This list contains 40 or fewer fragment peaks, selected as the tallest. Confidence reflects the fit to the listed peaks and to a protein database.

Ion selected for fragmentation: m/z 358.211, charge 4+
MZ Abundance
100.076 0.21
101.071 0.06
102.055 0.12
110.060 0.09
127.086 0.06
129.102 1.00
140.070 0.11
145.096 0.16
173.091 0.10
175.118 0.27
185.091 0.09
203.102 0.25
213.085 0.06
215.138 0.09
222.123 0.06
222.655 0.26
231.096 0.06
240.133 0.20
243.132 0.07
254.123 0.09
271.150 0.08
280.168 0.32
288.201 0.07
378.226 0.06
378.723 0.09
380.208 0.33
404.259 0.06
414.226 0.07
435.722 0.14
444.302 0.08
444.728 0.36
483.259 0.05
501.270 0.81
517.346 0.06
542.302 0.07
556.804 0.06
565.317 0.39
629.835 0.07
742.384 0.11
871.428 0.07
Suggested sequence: NRVSTVQQLTKR (confidence 90%)
Modifications: none; Matched intensity: 11%; Precursor neutral mass: 1428.815 Da; Residues the ladder does not order: N1-R2, V3-Q8, T10-K11
Explained peaks:
m/z 101.071: imm. Q
m/z 175.118: y1
m/z 254.123: b2-NH3
m/z 271.150: b2
m/z 378.226: y6-H2O++
m/z 378.723: y6-NH3++
m/z 404.259: y3
m/z 517.346: y4

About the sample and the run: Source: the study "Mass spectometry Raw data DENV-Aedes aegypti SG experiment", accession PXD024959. The study covers Aedes aegypti and Dengue virus. For digestion, trypsin was used.